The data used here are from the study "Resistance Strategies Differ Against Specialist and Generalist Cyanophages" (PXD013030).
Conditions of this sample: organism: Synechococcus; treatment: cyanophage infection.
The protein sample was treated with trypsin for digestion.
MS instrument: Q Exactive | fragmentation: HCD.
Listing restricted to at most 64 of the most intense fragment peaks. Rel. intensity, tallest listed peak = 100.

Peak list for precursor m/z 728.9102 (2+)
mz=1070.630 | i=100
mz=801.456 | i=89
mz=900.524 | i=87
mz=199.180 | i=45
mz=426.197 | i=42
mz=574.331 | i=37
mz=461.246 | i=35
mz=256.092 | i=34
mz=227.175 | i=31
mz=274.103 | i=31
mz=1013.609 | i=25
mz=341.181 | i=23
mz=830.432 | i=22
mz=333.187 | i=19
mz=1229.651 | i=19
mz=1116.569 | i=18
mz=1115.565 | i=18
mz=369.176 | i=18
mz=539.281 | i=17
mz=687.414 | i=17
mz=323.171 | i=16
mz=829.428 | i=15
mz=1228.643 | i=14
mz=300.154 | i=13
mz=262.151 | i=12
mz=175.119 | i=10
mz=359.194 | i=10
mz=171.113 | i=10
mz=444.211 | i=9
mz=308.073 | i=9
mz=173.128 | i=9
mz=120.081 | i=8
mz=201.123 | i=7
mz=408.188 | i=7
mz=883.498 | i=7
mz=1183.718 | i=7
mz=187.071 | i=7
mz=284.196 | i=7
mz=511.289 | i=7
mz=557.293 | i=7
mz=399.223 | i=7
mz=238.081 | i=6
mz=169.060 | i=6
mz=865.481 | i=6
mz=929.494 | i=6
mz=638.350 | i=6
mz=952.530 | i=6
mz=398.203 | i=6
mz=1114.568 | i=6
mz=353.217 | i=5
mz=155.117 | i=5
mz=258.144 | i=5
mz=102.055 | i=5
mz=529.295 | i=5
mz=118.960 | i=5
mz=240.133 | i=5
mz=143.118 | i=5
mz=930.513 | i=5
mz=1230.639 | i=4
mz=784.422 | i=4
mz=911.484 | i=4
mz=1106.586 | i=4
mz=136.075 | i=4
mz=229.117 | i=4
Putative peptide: EGSIGLVNLLQASR [0.99]
Mods: none
Molecular formula: C62H109N19O21
Theoretical neutral mass: 1455.8045 Da
Precursor error: +0.9 ppm
Share of listed intensity explained: 73%
Backbone bonds with an ion: 12 of 13
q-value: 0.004
Cleavage: one end was not made by the enzyme
Residues the ladder does not order: E1-G2
Labelled peaks:
mz=1070.630 | i=100 | assignment=y10
mz=801.456 | i=89 | assignment=y7
mz=900.524 | i=87 | assignment=y8
mz=199.180 | i=45 | assignment=internal LL-CO
mz=426.197 | i=42 | assignment=b5-H2O
mz=574.331 | i=37 | assignment=y5
mz=461.246 | i=35 | assignment=y4
mz=256.092 | i=34 | assignment=b3-H2O
mz=227.175 | i=31 | assignment=internal LL
mz=274.103 | i=31 | assignment=b3
mz=1013.609 | i=25 | assignment=y9
mz=341.181 | i=23 | assignment=unknown
mz=830.432 | i=22 | assignment=unknown
mz=333.187 | i=19 | assignment=y3
mz=1229.651 | i=19 | assignment=unknown
mz=1116.569 | i=18 | assignment=unknown
mz=1115.565 | i=18 | assignment=unknown
mz=369.176 | i=18 | assignment=b4-H2O
mz=539.281 | i=17 | assignment=b6-H2O
mz=687.414 | i=17 | assignment=y6
mz=323.171 | i=16 | assignment=unknown
mz=829.428 | i=15 | assignment=unknown
mz=1228.643 | i=14 | assignment=unknown
mz=300.154 | i=13 | assignment=unknown
mz=262.151 | i=12 | assignment=y2
mz=175.119 | i=10 | assignment=y1
mz=359.194 | i=10 | assignment=unknown
mz=171.113 | i=10 | assignment=internal IG
mz=444.211 | i=9 | assignment=b5
mz=308.073 | i=9 | assignment=unknown
mz=173.128 | i=9 | assignment=internal SI-CO
mz=120.081 | i=8 | assignment=unknown
mz=201.123 | i=7 | assignment=internal SI
mz=408.188 | i=7 | assignment=unknown
mz=883.498 | i=7 | assignment=unknown
mz=1183.718 | i=7 | assignment=y11
mz=187.071 | i=7 | assignment=b2
mz=284.196 | i=7 | assignment=internal IGL
mz=511.289 | i=7 | assignment=unknown
mz=557.293 | i=7 | assignment=b6
mz=399.223 | i=7 | assignment=unknown
mz=238.081 | i=6 | assignment=unknown
mz=169.060 | i=6 | assignment=b2-H2O
mz=865.481 | i=6 | assignment=b9-H2O
mz=929.494 | i=6 | assignment=unknown
mz=638.350 | i=6 | assignment=b7-H2O
mz=952.530 | i=6 | assignment=unknown
mz=398.203 | i=6 | assignment=unknown
mz=1114.568 | i=6 | assignment=unknown
mz=353.217 | i=5 | assignment=unknown
mz=155.117 | i=5 | assignment=unknown
mz=258.144 | i=5 | assignment=internal GSI
mz=102.055 | i=5 | assignment=a1
mz=529.295 | i=5 | assignment=a6
mz=118.960 | i=5 | assignment=unknown
mz=240.133 | i=5 | assignment=internal GSI-H2O
mz=143.118 | i=5 | assignment=internal IG-CO
mz=930.513 | i=5 | assignment=unknown
mz=1230.639 | i=4 | assignment=unknown
mz=784.422 | i=4 | assignment=y7-NH3
mz=911.484 | i=4 | assignment=unknown
mz=1106.586 | i=4 | assignment=unknown
mz=136.075 | i=4 | assignment=unknown
mz=229.117 | i=4 | assignment=unknown